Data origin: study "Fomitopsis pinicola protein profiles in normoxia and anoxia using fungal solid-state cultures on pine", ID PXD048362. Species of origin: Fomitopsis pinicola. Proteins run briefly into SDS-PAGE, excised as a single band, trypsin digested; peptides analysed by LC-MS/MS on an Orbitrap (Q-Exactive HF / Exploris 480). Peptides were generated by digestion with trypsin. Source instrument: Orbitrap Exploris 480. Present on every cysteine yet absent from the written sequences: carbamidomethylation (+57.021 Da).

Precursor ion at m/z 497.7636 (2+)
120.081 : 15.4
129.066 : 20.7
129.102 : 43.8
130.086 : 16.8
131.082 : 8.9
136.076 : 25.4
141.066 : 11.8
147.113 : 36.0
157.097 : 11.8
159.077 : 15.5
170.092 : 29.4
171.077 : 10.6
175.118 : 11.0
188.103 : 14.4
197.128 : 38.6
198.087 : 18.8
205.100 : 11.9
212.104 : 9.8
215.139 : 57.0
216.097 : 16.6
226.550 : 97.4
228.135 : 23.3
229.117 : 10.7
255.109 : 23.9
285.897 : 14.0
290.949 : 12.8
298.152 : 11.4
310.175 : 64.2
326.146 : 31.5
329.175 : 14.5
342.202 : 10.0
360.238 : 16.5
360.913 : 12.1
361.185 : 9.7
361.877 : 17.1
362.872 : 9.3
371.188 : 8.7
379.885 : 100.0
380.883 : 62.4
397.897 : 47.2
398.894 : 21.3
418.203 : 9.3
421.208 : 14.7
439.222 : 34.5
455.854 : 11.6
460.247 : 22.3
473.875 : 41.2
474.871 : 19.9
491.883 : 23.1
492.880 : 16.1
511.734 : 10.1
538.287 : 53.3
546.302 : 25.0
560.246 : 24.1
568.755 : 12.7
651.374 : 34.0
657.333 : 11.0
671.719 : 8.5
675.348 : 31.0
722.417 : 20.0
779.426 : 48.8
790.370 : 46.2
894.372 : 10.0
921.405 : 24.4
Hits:
* GGTGAIVEYK - 99%
PTMs: none
Formula: C44H71N11O15
Matched intensity: 33%
Neutral mass: 993.513 Da
Stretches of unproven order: G1-T3
Identified fragments: y2 310.175, y4 538.287, y7 779.426, y1-18 129.102, y1 147.113, y3 439.222, y5 651.374, b5-18 326.146, imm. Y 136.076, b4-18 255.109, y9-18^2 460.247, y6 722.417, b3-18 198.087, y1-17 130.086, b3 216.097, y3-18 421.208, a3 188.103, int. IVE 342.202
Looks chimeric with: EILNTMDEGEGRK [z=3] - y3 360.238, y5 546.302, y7 790.370, y8 921.405